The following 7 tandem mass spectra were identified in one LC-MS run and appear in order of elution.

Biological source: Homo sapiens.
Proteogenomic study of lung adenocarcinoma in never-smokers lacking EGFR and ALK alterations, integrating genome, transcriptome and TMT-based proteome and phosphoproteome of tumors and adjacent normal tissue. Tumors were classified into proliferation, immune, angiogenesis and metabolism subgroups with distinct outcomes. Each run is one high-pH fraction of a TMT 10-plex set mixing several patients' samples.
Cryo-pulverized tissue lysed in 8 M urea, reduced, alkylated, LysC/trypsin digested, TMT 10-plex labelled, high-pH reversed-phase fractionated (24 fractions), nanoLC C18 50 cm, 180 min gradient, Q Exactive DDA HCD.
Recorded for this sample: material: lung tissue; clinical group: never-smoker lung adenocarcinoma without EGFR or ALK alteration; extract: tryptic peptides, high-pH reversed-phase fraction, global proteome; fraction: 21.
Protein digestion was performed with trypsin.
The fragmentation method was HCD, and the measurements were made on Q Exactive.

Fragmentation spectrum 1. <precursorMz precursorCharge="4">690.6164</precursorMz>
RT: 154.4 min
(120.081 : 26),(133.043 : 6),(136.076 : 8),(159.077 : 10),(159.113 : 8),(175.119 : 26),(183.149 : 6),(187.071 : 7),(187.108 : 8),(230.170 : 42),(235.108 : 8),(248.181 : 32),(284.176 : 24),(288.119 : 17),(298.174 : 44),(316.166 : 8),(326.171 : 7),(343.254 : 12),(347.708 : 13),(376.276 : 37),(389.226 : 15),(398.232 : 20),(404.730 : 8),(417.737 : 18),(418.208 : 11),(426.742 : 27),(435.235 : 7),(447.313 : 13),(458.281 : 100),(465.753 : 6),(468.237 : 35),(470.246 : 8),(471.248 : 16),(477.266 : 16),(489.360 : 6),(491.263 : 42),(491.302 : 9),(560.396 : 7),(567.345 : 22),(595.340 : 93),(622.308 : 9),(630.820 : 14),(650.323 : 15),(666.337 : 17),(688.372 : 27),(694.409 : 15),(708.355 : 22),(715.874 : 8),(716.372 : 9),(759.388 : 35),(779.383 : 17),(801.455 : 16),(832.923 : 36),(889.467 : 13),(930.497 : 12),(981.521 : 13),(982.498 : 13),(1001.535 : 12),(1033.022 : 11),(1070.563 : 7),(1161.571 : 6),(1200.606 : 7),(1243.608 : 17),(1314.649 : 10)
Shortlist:
* (+229.16)-IDHVTGEIFSVAPLDREAGSPYR via the M+1 peak, secure
Modifications: a TMT 6/10/11-plex tag on the N-terminus; Elemental formula: C120[13C]4H193N32[15N]O38; Cleavages seen: 16 of 22; Taxon: Homo sapiens
Ion assignments:
* 458.281 = b(2)
* 595.340 = b(3)
* 298.174 = b(3) 2+
* 491.263 = b(7) 2+
* 230.170 = tag ion
* 832.923 = y(15) 2+
* 759.388 = y(14) 2+
* 468.237 = y(8) 2+
* 426.742 = b(6) 2+
* 120.081 = immonium F
* 175.119 = y(1)
* 567.345 = a(3)
* 398.232 = b(5) 2+
* 417.737 = b(6)-H2O 2+
* 288.119 = internal TGE
* 1243.608 = y(11)-NH3
* 666.337 = y(12) 2+
* 694.409 = b(4)
* 389.226 = b(5)-H2O 2+
* 650.323 = y(6)
* 630.820 = y(11) 2+
* 981.521 = b(7)
* 347.708 = b(4) 2+
* 982.498 = y(18) 2+
* 889.467 = y(16) 2+
* 343.254 = b(1)
* 1033.022 = y(19) 2+
* 418.208 = y(3)-NH3
* 1314.649 = y(12)-NH3
* 159.077 = internal TG
* 716.372 = y(13) 2+ M+1
* 622.308 = y(11)-NH3 2+
* 136.076 = immonium Y
* 159.113 = internal SV-CO
* 235.108 = internal FS
* 187.108 = internal SV
* 715.874 = y(13) 2+
* 187.071 = internal GE
* 435.235 = y(3)
* 326.171 = internal PLD

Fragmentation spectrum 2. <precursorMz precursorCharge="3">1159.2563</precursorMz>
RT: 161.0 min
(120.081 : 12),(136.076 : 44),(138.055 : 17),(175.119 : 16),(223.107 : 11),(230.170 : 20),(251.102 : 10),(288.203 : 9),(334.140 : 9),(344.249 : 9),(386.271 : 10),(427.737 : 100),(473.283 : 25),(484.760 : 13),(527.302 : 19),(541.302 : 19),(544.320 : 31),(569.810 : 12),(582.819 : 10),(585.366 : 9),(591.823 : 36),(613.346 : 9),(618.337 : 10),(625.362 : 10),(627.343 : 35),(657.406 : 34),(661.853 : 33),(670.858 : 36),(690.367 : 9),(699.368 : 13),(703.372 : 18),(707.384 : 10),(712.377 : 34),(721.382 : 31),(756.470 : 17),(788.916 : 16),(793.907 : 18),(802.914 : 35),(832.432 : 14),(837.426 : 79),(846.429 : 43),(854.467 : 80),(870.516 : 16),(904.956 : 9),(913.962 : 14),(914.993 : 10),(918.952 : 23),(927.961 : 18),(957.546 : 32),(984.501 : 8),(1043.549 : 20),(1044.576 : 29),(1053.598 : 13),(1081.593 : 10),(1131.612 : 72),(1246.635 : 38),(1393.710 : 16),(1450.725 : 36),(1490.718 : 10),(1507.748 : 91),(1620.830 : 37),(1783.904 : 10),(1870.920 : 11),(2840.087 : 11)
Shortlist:
* (+229.16)-RAQGPDGGLTASTYSYLGGFDSSSNVLAGQLR via the M+1 peak, secure
Modifications: a TMT 6/10/11-plex tag on the N-terminus; Elemental formula: C147[13C]4H237N42[15N]O51; Cleavages seen: 26 of 31; Taxon: Homo sapiens
Ion assignments:
* 427.737 = b(6) 2+
* 1507.748 = y(15)
* 854.467 = b(6)
* 1131.612 = y(11)
* 136.076 = immonium Y
* 846.429 = b(15) 2+
* 1246.635 = y(12)
* 1620.830 = y(16)
* 591.823 = b(10) 2+
* 670.858 = b(12) 2+
* 1450.725 = y(14)
* 627.343 = b(11) 2+
* 802.914 = b(14) 2+
* 657.406 = y(6)
* 712.377 = b(13)-H2O 2+
* 661.853 = b(12)-H2O 2+
* 957.546 = y(9)
* 721.382 = b(13) 2+
* 544.320 = y(5)
* 1044.576 = y(10)
* 473.283 = y(4)
* 918.952 = b(16)-H2O 2+
* 230.170 = tag ion
* 541.302 = b(9) 2+
* 793.907 = b(14)-H2O 2+
* 927.961 = b(16) 2+
* 756.470 = y(7)
* 175.119 = y(1)
* 870.516 = y(8)
* 1393.710 = y(13)
* 484.760 = b(8) 2+
* 1053.598 = a(9)
* 120.081 = immonium F
* 223.107 = internal YS-CO
* 1870.920 = y(18)
* 1081.593 = b(9)
* 618.337 = b(11)-H2O 2+
* 582.819 = b(10)-H2O 2+
* 386.271 = b(1)
* 625.362 = b(4)-NH3
* 251.102 = internal YS
* 1490.718 = y(15)-NH3
* 1783.904 = y(17)
* 585.366 = b(3)
* 288.203 = y(2)
* 984.501 = b(17) 2+

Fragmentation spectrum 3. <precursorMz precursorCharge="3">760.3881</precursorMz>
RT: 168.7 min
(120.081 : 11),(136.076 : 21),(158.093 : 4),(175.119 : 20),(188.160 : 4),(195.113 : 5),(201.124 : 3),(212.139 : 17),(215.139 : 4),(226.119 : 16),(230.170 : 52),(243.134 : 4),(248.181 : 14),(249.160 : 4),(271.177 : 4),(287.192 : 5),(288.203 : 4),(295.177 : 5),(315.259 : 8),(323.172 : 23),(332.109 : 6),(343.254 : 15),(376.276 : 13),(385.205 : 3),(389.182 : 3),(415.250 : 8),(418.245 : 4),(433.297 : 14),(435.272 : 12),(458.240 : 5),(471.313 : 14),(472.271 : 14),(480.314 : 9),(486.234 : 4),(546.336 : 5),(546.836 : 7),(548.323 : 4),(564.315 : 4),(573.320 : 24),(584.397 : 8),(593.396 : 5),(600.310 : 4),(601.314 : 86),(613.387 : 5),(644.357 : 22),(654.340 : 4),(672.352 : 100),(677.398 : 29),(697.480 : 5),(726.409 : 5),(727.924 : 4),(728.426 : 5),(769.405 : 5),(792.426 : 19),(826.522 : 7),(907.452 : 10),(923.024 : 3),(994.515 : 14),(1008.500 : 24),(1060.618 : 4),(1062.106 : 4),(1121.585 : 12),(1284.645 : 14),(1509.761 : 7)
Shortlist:
* (+229.16)-GQGEAPPQYLTDDLEFLR via the M+1 peak, secure
Modifications: a TMT 6/10/11-plex tag on the N-terminus; Elemental formula: C99[13C]4H157N24[15N]O33; Cleavages seen: 16 of 17; Taxon: Homo sapiens
Ion assignments:
* 672.352 = b(5)
* 601.314 = b(4)
* 230.170 = tag ion
* 677.398 = y(5)
* 573.320 = a(4)
* 1008.500 = y(8)
* 323.172 = internal PPQ
* 644.357 = a(5)
* 136.076 = immonium Y
* 175.119 = y(1)
* 792.426 = y(6)
* 226.119 = internal PQ
* 472.271 = b(3)
* 994.515 = b(8)
* 1284.645 = y(10)
* 435.272 = y(3)
* 1121.585 = y(9)
* 120.081 = immonium F
* 907.452 = y(7)
* 415.250 = b(2)
* 1509.761 = y(12)
* 332.109 = internal TDD
* 195.113 = internal PP
* 287.192 = b(1)
* 769.405 = b(6)
* 486.234 = internal PPQY
* 288.203 = y(2)
* 564.315 = y(4)
* 418.245 = y(3)-NH3
* 158.093 = y(1)-NH3
* 654.340 = b(5)-H2O
* 243.134 = internal LE
* 271.177 = y(2)-NH3
* 215.139 = internal LT
* 389.182 = internal PQY

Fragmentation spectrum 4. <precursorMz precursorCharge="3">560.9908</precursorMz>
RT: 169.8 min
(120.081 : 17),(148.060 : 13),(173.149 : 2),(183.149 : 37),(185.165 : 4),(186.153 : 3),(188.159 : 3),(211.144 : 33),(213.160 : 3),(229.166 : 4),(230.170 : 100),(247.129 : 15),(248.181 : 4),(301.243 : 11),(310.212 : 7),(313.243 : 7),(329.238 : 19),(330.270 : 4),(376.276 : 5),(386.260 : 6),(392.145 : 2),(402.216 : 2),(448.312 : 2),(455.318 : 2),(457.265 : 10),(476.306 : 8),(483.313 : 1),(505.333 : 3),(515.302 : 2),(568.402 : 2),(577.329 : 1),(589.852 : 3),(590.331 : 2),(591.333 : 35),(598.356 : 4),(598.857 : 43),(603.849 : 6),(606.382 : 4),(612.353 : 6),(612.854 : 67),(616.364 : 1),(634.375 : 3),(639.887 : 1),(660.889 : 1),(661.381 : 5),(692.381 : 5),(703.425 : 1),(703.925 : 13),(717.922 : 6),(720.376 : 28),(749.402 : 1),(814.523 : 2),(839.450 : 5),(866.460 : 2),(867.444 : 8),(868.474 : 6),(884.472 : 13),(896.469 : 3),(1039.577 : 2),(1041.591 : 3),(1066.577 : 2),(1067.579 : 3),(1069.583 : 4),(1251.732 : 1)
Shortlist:
* (+229.16)-VFDEFK(+229.16)PLVE, secure
Modifications: a TMT 6/10/11-plex tag on the N-terminus and a TMT 6/10/11-plex tag on K6; Elemental formula: C75[13C]8H127N13[15N]2O21; Cleavages seen: 9 of 9; Taxon: Homo sapiens
Ion assignments:
* 230.170 = tag ion
* 612.854 = b(6) 2+
* 183.149 = internal PL-CO
* 591.333 = b(3)
* 211.144 = internal PL
* 720.376 = b(4)
* 329.238 = b(1)
* 120.081 = immonium F
* 247.129 = y(2)
* 148.060 = y(1)
* 301.243 = a(1)
* 457.265 = y(4)
* 476.306 = b(2)
* 867.444 = b(5)
* 310.212 = internal PLV
* 717.922 = b(8) 2+
* 603.849 = b(6)-H2O 2+
* 692.381 = a(4)
* 661.381 = b(7) 2+
* 839.450 = a(5)
* 185.165 = internal LV-CO
* 634.375 = internal EFK(+229.16)
* 505.333 = internal FK(+229.16)
* 213.160 = internal LV
* 568.402 = internal K(+229.16)PL
* 814.523 = y(5)
* 455.318 = internal K(+229.16)P
* 448.312 = a(2)
* 392.145 = internal FDE
* 616.364 = internal EFK(+229.16)-H2O
* 749.402 = internal DEFK(+229.16)

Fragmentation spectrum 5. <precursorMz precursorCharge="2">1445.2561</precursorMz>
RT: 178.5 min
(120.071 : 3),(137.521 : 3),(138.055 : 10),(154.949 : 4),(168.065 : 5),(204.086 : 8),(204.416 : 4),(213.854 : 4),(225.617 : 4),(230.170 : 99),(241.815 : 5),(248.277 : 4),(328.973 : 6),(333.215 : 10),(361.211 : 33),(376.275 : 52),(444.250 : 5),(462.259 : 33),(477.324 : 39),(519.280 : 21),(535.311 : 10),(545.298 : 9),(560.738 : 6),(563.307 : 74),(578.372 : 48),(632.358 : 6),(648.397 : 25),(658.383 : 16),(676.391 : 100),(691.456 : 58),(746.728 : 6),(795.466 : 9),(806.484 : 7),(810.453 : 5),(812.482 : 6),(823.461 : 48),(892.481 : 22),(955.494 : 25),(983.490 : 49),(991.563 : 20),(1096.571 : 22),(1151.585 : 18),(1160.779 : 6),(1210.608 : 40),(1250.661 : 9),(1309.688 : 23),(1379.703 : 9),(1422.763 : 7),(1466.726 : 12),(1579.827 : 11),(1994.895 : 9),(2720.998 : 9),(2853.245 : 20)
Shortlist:
* (+229.16)-MTTLFC(+57.02)INVLSEVC(+57.02)GQDITTK(+229.16) via the M+1 peak, secure
Modifications: a TMT 6/10/11-plex tag on the N-terminus, carbamidomethylation on C6, carbamidomethylation on C14 and a TMT 6/10/11-plex tag on K21; Elemental formula: C119[13C]8H212N28[15N]2O39S3; Cleavages seen: 19 of 20; Taxon: Homo sapiens
Ion assignments:
* 676.391 = b(4)
* 230.170 = tag ion
* 563.307 = b(3)
* 691.456 = y(4)
* 376.275 = y(1)
* 983.490 = b(6)
* 823.461 = b(5)
* 578.372 = y(3)
* 1210.608 = b(8)
* 477.324 = y(2)
* 462.259 = b(2)
* 361.211 = b(1)
* 955.494 = a(6)
* 648.397 = a(4)
* 1309.688 = b(9)
* 1096.571 = b(7)
* 991.563 = y(7)
* 1151.585 = y(8)
* 658.383 = b(4)-H2O
* 1466.726 = y(11)
* 1579.827 = y(12)
* 333.215 = a(1)
* 535.311 = a(3)
* 1250.661 = y(9)
* 545.298 = b(3)-H2O
* 1379.703 = y(10)
* 795.466 = a(5)
* 806.484 = y(5)
* 1422.763 = b(10)
* 444.250 = b(2)-H2O

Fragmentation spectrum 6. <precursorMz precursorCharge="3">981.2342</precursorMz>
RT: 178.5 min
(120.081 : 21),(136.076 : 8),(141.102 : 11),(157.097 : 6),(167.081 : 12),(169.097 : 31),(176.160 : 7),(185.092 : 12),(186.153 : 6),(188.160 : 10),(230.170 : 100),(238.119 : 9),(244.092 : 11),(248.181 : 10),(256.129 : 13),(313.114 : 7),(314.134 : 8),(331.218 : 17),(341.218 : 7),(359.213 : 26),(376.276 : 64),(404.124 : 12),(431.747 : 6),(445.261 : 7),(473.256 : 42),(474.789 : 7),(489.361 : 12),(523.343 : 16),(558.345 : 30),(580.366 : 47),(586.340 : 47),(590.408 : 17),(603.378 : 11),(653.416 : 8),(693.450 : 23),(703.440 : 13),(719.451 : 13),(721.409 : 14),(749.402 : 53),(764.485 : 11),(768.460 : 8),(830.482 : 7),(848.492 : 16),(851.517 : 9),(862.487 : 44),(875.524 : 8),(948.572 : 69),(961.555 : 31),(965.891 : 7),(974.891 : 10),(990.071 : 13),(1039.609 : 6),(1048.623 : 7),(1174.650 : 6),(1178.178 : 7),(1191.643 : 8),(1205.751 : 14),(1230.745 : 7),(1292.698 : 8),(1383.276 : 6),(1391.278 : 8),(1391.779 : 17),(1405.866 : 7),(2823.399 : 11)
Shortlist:
* (+229.16)-ENLYLVTETLETVK(+229.16)EETLK(+229.16) via the M+2 peak, secure
Modifications: a TMT 6/10/11-plex tag on the N-terminus, a TMT 6/10/11-plex tag on K14 and a TMT 6/10/11-plex tag on K19; Elemental formula: C124[13C]12H226N25[15N]3O42; Cleavages seen: 15 of 18; Taxon: Homo sapiens
Ion assignments:
* 230.170 = tag ion
* 376.276 = y(1)
* 749.402 = b(4)
* 586.340 = b(3)
* 862.487 = b(5)
* 473.256 = b(2)
* 961.555 = b(6)
* 558.345 = a(3)
* 359.213 = b(1)
* 331.218 = a(1)
* 590.408 = y(3)
* 848.492 = y(5)
* 1205.751 = y(6)
* 721.409 = a(4)
* 719.451 = y(4)
* 703.440 = y(8) 2+
* 990.071 = y(13) 2+
* 489.361 = y(2)
* 603.378 = y(6) 2+
* 974.891 = precursor-NH3 3+
* 1292.698 = b(9)
* 1191.643 = b(8)
* 136.076 = immonium Y
* 445.261 = a(2)
* 1405.866 = y(8)
* 830.482 = y(5)-H2O
* 1039.609 = y(14) 2+

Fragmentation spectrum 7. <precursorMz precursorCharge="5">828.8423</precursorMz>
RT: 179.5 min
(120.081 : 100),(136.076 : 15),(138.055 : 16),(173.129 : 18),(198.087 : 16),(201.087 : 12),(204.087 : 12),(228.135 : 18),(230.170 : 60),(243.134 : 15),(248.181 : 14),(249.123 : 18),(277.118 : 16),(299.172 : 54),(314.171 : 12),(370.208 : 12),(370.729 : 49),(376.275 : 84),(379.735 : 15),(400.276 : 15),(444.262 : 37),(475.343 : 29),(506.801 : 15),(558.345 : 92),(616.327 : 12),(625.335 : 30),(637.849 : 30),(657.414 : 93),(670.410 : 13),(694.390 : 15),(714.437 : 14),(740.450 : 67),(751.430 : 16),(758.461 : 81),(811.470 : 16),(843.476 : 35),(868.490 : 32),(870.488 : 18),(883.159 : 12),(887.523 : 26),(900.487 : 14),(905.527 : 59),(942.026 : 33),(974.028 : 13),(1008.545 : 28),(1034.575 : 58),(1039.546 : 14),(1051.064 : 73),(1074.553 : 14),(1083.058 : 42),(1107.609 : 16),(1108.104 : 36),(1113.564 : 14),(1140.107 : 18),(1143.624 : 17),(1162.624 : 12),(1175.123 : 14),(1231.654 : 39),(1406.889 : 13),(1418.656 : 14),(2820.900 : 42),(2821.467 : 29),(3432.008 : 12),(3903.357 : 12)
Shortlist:
* (+229.16)-GIGTVTFEQSIEAVQAISMFNGQLLFDRPM(+15.99)HVK(+229.16) via the M+2 peak, probable
* (+229.16)-GIGTVTFEQSIEAVQ(+0.98)AISMFNGQLLFDRPM(+15.99)HVK(+229.16) via the M+1 peak, outside chance
* (+229.16)-GIGTVTFEQSIEAVQAISMFNGQLLFDRP(+15.99)MHVK(+229.16) via the M+2 peak, outside chance
Modifications: a TMT 6/10/11-plex tag on the N-terminus, oxidation on M30 and a TMT 6/10/11-plex tag on K33; Elemental formula: C180[13C]8H299N45[15N]2O53S2; Cleavages seen: 18 of 32; Taxon: Homo sapiens
Ion assignments, assuming the first:
* 120.081 = immonium F
* 657.414 = b(5)
* 558.345 = b(4)
* 376.275 = y(1)
* 758.461 = b(6)
* 1051.064 = y(16)-CH4SO 2+
* 740.450 = b(6)-H2O
* 230.170 = tag ion
* 905.527 = b(7)
* 1034.575 = b(8)
* 299.172 = internal AVQ
* 1083.058 = y(16) 2+
* 1231.654 = b(10)-H2O
* 843.476 = y(12) 2+
* 942.026 = y(14)-CH4SO 2+
* 868.490 = y(13)-CH4SO 2+
* 637.849 = y(8) 2+
* 475.343 = y(2)
* 887.523 = b(7)-H2O
* 228.135 = internal VQ
* 249.123 = internal TF
* 277.118 = internal FE
* 811.470 = y(12)-CH4SO 2+
* 243.134 = internal IE
* 506.801 = y(6) 2+
* 694.390 = y(9) 2+
* 400.276 = b(2)
* 900.487 = y(13) 2+
* 1039.546 = y(15) 2+
* 1175.123 = y(18) 2+
* 1074.553 = y(16)-NH3 2+
* 974.028 = y(14) 2+
* 1162.624 = b(9)
* 370.208 = internal AVQA
* 201.087 = internal EA
* 314.171 = internal IEA